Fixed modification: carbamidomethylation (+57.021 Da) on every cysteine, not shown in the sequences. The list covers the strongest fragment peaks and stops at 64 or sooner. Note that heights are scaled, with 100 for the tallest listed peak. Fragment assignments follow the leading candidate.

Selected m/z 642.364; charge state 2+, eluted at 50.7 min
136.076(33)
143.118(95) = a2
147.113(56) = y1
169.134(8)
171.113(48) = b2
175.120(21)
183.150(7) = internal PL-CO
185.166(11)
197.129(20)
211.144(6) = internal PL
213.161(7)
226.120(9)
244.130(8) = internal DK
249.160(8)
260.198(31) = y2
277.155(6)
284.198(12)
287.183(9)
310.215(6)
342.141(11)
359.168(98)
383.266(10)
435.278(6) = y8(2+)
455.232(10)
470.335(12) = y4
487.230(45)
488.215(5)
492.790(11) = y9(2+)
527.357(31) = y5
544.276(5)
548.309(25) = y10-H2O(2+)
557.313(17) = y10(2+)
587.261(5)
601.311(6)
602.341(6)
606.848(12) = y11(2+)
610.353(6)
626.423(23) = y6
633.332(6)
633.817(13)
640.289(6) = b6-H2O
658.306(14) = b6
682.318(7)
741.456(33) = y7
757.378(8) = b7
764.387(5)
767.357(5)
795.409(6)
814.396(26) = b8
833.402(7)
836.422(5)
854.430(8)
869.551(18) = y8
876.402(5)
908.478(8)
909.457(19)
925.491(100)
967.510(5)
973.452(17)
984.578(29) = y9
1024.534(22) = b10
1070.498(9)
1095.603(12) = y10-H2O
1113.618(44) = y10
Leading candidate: AVEDKDVGPLIK (confidence 99%)
Chemical formula: C57H98N14O19; Cleavages seen: 10 of 11; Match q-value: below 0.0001; Protein match: NADH-ubiquinone oxidoreductase 75 kDa subunit, mitochondrial (A0A8R2AP21); Position in protein: 168-179; Stretches of unproven order: P9-L10

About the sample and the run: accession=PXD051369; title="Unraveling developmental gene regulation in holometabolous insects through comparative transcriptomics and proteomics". The sample was obtained from Bombyx mori. Sample conditions: material: whole animal; time: pupa, day 3 post-pupation; stage: pupa. The sample was digested using trypsin. Fragment spectra were generated by HCD and measured on Orbitrap Exploris 480.